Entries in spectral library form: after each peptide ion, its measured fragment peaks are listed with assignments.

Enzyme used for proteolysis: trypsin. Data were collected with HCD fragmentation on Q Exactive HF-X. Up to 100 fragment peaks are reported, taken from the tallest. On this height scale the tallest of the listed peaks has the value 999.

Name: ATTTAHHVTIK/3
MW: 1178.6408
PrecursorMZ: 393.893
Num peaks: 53
100.08 190
108.27 37
110.06 55
110.07 334 H immonium
120.08 46
127.09 96
129.10 284 y1-H2O
130.09 248 y1-NH3
136.06 248
136.08 210
145.10 241 a2
147.11 244 y1
153.07 35
155.08 54 b2-H2O
157.06 34
173.09 143 b2
175.11 68
183.02 642
185.09 93
192.02 102
193.00 50
203.10 90
209.11 39
210.03 999
217.97 70
230.99 30
256.13 40 b3-H2O
260.20 57 y2
299.19 38 y5++
300.94 136
324.17 38
329.20 36
356.68 39
358.20 92
361.25 100 y3
367.72 144 y6++
374.20 69 internal HHV
377.03 49
403.24 124 y7++
417.81 77
417.88 86
431.71 67
441.14 42
445.26 49 y8-NH3++
453.77 132 y8++
457.29 63
460.31 44 y4
504.29 243 y9++
554.81 72 y10++
597.38 103 y5
734.45 64 y6
805.47 36 y7
969.22 39
Reliability: 99%

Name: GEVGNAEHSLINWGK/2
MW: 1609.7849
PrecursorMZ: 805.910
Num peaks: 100
110.07 80 H immonium
120.08 54
129.10 359 y1-H2O
130.07 135
130.09 153 y1-NH3
141.07 58
147.11 338 y1
159.08 146 a2
159.09 460 W immonium
167.10 68
172.07 44 internal GN
186.13 143 y2-H2O
187.07 572 b2
204.14 999 y2
216.10 53
228.14 50 internal IN
239.07 79
243.11 48 internal GNA
244.09 48
258.15 71 a3
271.14 102 internal VGN
273.14 83 internal NW-CO
286.14 149 b3
301.13 90 internal NW
315.17 66 a4
330.16 46
341.11 45
342.18 54
343.16 78 b4
358.15 71 internal NWG
373.19 39 y3-NH3
390.22 676 y3
440.18 82 b5-NH3
457.21 50 b5
477.77 68 y8++
483.23 53
487.24 157 y4-NH3
504.26 802 y4
509.21 38
511.22 132 b6-NH3
528.25 103 b6
565.32 46
577.81 70 y10++
608.29 38
617.35 277 y5
634.83 149 y11++
640.26 92 b7-NH3
654.34 51 y12-H2O++
654.83 80 y12-NH3++
657.29 41 b7
663.34 573 y12++
695.35 42
703.87 55 y13-H2O++
704.36 114 y13-NH3++
709.34 42
712.88 688 y13++
730.44 150 y6
751.40 44
765.40 38
766.36 85 a8
783.39 49
788.39 113
794.35 215 b8
796.91 226 precursor-H2O++
797.40 584 precursor-NH3++
808.41 45
817.47 418 y7
822.42 64
863.37 38 b9-H2O
880.44 37
881.39 132 b9
892.02 38
892.51 56
921.49 48
936.49 63
954.53 497 y8
966.47 60 a10
976.46 95 b10-H2O
977.45 64 b10-NH3
994.47 249 b10
1035.54 41
1065.56 59 y9-H2O
1066.55 45 y9-NH3
1079.55 54 a11
1083.57 310 y9
1089.54 60 b11-H2O
1090.54 68 b11-H2O M+1
1107.56 392 b11
1122.54 48
1154.61 212 y10
1204.58 65 b12-NH3
1221.60 385 b12
1253.64 42
1268.66 95 y11
1308.65 59 y12-NH3
1325.68 258 y12
1379.70 42
1407.68 201 b13
1424.76 38 y13
1464.71 80 b14
Reliability: 99%

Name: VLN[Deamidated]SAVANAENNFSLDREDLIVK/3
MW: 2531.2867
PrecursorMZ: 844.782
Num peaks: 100
108.27 40
108.33 38
113.78 36
129.10 119 y1-H2O
130.09 81 y1-NH3
143.12 45 internal AV-CO
147.11 230 y1
171.11 64 internal AV
175.12 35
185.17 975 a2
186.09 50 internal AN
202.08 139
203.07 40 internal N[Deamidated]S
213.16 476 b2
215.14 40
227.18 39 internal LI
228.14 67
228.17 49 y2-H2O
239.18 40
240.14 96 internal SAV-H2O
246.18 401 y2
255.11 42
256.10 140 internal N[Deamidated]SA-H2O
258.15 130 internal SAV
263.14 93
273.12 134
274.11 118 internal N[Deamidated]SA
298.14 41
300.95 72
327.21 91
328.19 167 b3
341.19 43
345.18 44
353.22 72
354.18 44
355.17 99
356.20 37 internal AVAN
357.22 39
359.27 104 y3
366.18 38
368.20 44
369.18 98
372.19 128
373.18 179 internal N[Deamidated]SAV
387.19 59 internal LN[Deamidated]SA
396.23 40
414.24 41
415.23 39 b4
416.91 36
440.25 60
444.22 41
457.28 36
458.27 56 a5
467.27 63
468.25 126 b5-H2O
472.25 50
472.35 233 y4
483.26 38
485.28 95 y8-H2O++
486.26 174 b5
567.32 48 b6-H2O
585.33 41 b6
587.38 40 y5
759.85 35
781.92 112 y13++
786.85 36
795.39 53
795.87 42
846.44 148 y14++
872.54 118 y7
881.96 215 y15++
924.46 50
930.47 57 y16-NH3++
938.99 471 y16++
965.99 109 y17-NH3++
966.98 43
974.51 999 y17++
979.99 40
1015.52 93 y18-NH3++
1024.04 737 y18++
1059.55 250 y19++
1087.54 101 b20++
1094.56 37 y20-NH3++
1103.07 273 y20++
1151.59 110 y21-H2O++
1152.08 145 y21-NH3++
1152.56 73
1160.13 156
1160.59 678 y21++
1161.56 160
1185.59 37
1186.60 99
1187.63 123
1188.66 59
1217.13 50 y22++
1285.66 42
1448.79 37 y12
1476.63 45
1562.82 52 y13
1702.81 49
Reliability: 98%

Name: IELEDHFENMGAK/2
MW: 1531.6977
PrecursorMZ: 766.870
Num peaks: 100
101.07 37
102.06 44 E immonium
104.05 57 M immonium
105.07 95
110.07 75 H immonium
120.08 92 F immonium
129.10 292 y1-H2O
130.09 180 y1-NH3
136.08 65
147.11 418 y1
175.12 145
181.06 73
199.07 67
200.14 46 y2-H2O
210.03 53
212.11 85
215.14 549 a2
216.10 613 internal EN-CO
218.15 158 y2
226.09 48 internal EN-H2O
230.12 42
233.17 56
243.14 999 b2
244.10 276 internal EN
246.18 77
261.16 35
275.17 273 y3
300.94 77
343.17 159
356.22 171 b3
358.17 97 internal LED
361.21 54
363.17 246
372.18 49 internal ELE
406.22 107 y4
466.25 150
467.24 290
467.72 44
476.25 38
485.27 44 b4
487.21 50 internal ELED
488.29 37
520.26 165 y5
524.74 164 y9++
529.22 45
564.26 40 b9++
580.25 90 y10-H2O++
581.27 36
582.28 37 b5-H2O
589.26 148 y10++
600.30 62 b5
624.27 35
636.80 50 y11-H2O++
637.29 44 y11-NH3++
645.80 861 y11++
649.30 189 y6
659.26 43
689.41 49
701.32 218 y12-H2O++
709.36 80 a6
710.32 398 y12++
737.35 128 b6
748.85 41
749.36 99
757.86 168 precursor-H2O++
771.34 40
791.35 50
796.38 345 y7
849.12 49
871.39 35
884.42 82 b7
885.42 41
904.45 77
905.43 35
927.41 149
928.41 224
933.44 319 y8
1013.46 89 b8
1031.43 39
1038.45 60
1039.44 81
1048.46 325 y9
1055.46 92
1056.47 198
1127.51 107 b9
1144.48 39
1151.57 69
1159.50 47 y10-H2O
1168.54 38
1169.56 125
1177.51 263 y10
1189.57 67
1258.56 74 b10
1273.56 44 y11-NH3
1288.63 43
1290.59 266 y11
1315.59 95
1316.61 168
1386.62 96 b12
1419.63 41 y12
Reliability: 99%

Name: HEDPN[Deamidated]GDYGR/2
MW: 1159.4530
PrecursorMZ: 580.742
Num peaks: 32
110.07 999 H immonium
110.58 124
129.10 310
136.06 204
136.08 180 Y immonium
147.11 136
175.12 180 y1
218.45 234
218.47 221
234.35 123
239.12 297 a2
249.10 226 b2-H2O
267.11 366 b2
300.95 340
318.08 113
328.21 144
364.13 249 b3-H2O
382.14 462 b3
395.21 277 y3
417.50 232
417.56 273
428.66 138
516.30 557
562.73 176
567.26 213 y5
776.34 129
779.34 941 y7
780.33 368
817.23 120
859.48 128
894.37 194 y8
1023.41 225 y9
Reliability: 98%

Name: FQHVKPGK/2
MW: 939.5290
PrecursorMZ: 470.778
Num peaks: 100
101.07 77 Q immonium
102.06 131
110.07 236 H immonium
120.08 999 F immonium
126.06 69
129.10 482 y1-H2O
130.09 195 y1-NH3
131.12 50
136.08 245
142.12 40
143.12 58
147.11 343 y1
155.08 55
165.10 146
171.08 95
173.13 45
175.12 117
181.06 72
186.13 54 y2-H2O
187.15 81
189.09 89
196.15 77
197.13 49
199.07 150
204.14 58 y2
207.12 56
209.06 48
215.14 53
216.10 44
216.14 39
217.08 37
218.15 36
226.08 277
227.07 40
230.08 39
233.17 91
234.15 247
237.14 91
244.10 267
244.17 40
259.11 57 b2-NH3
260.20 148
266.15 39
272.18 65
276.14 75 b2
280.13 213
284.16 81 y3-NH3
292.13 51
297.16 176
300.14 39
301.19 144 y3
308.13 37
323.18 69
324.21 45
325.15 84
328.13 35
333.21 131 y6++
341.19 51
346.14 43
349.17 96
357.18 52
359.21 44
359.27 47
360.20 40
365.23 58 internal HVK
369.21 57 b6++
382.18 56
388.24 34
388.73 57 y7-NH3++
397.25 61 y7++
413.20 73 b3
426.28 44
429.29 60 y4
430.25 83
436.26 50
446.19 84
446.30 47
453.26 45
454.26 57
458.24 40
463.22 403
528.36 51 y5
543.36 425
559.28 35
561.29 65
562.29 84
563.29 35
576.31 270
600.38 857
644.35 35
665.42 149 y6
697.39 44
698.39 55
699.45 243
716.37 41
723.37 102
724.37 108
725.36 156
810.41 41
826.42 65
Reliability: 99%